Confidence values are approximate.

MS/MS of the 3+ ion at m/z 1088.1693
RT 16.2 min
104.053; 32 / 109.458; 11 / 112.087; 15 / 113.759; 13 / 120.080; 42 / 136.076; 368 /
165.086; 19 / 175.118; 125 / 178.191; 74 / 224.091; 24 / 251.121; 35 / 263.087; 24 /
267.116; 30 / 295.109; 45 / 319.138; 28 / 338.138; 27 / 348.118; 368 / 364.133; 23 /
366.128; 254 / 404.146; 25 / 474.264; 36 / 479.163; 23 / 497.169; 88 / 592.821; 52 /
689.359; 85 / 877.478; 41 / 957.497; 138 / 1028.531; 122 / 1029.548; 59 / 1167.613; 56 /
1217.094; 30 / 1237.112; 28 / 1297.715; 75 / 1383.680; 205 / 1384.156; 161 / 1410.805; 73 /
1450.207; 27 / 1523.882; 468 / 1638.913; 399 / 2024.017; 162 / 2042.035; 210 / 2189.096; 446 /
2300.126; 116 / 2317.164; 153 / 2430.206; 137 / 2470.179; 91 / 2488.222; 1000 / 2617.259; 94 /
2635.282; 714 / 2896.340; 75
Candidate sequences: {"DSYMMFGNQFQC[+57.0215]DDLIIRPLESQGIER": 0.99}
Elemental formula: C140H216N38O46S3 | Calculated mass: 3261.4893 Da | Precursor mass error: -1.0 ppm | Matched intensity: 89% | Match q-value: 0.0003 | Precursor neutral mass: 3261.486 Da
Annotated peaks: imm M at 104.053 | imm R-NH3 at 112.087 | imm F at 120.080 | imm Y at 136.076 | y1 at 175.118 | internal MM at 263.087 | internal YM-CO at 267.116 | internal YM at 295.109 | internal FGN at 319.138 | a3 at 338.138 | b3-H2O at 348.118 | b3 at 366.128 | y4 at 474.264 | b4-H2O at 479.163 | b4 at 497.169 | y10 2+ at 592.821 | y6 at 689.359 | y15 2+ at 877.478 | y16 2+ at 957.497 | y9 at 1028.531 | y10-NH3 at 1167.613 | y11 at 1297.715 | y23 2+ at 1383.680 | y12 at 1410.805 | y13 at 1523.882 | y14 at 1638.913 | y17-H2O at 2024.017 | y17 at 2042.035 | y18 at 2189.096 | y19-NH3 at 2300.126 | y19 at 2317.164 | y21-H2O at 2470.179 | y21 at 2488.222 | y22-H2O at 2617.259 | y22 at 2635.282

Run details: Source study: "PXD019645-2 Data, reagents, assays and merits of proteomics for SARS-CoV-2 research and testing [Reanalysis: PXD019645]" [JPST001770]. The digest was prepared with trypsin. Measured on Orbitrap Fusion Lumos.